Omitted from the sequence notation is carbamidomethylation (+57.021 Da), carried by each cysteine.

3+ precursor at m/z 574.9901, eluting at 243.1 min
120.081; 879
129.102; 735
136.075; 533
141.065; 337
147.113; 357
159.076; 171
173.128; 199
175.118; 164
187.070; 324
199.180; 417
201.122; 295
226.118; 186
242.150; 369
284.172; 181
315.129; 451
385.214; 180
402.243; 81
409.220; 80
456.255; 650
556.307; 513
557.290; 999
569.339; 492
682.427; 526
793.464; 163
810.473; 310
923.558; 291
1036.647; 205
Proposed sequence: ADMQQLLLQLIATHK (prob. 99%)
Elemental formula: C76H131N21O22S | Precursor error: -0.8 ppm | Intensity explained: 45% | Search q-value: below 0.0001 | Source protein: Sulfonate ABC transporter, ATP-binding protein (PP_3637, Q88GT1) | Residues: 176-190 | Protein's organism: Pseudomonas putida | Neutral mass: 1721.948 Da | Stretches of unproven order: A1-D2, M3-L6
Peak identities: 147.113: y1, 284.172: y2, 385.214: y3, 456.255: y4, 569.339: y5, 682.427: y6, 810.473: y7, 923.558: y8, 1036.647: y9, 187.070: b2, 129.102: y1-H2O, 793.464: y7-NH3, 159.076: a2

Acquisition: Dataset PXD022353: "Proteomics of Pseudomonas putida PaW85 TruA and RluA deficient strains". Organism: Pseudomonas putida KT2440. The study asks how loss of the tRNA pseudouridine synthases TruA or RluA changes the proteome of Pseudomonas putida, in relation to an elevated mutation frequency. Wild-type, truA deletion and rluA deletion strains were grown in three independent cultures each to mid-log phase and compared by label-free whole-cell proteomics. Sample conditions: strain: PaW85 (KT2440 isogenic); material: whole cells; genotype: wild type; medium: M9 glucose + casamino acids; time: mid-log phase. Protease for the digest: trypsin. Source instrument: LTQ Orbitrap XL.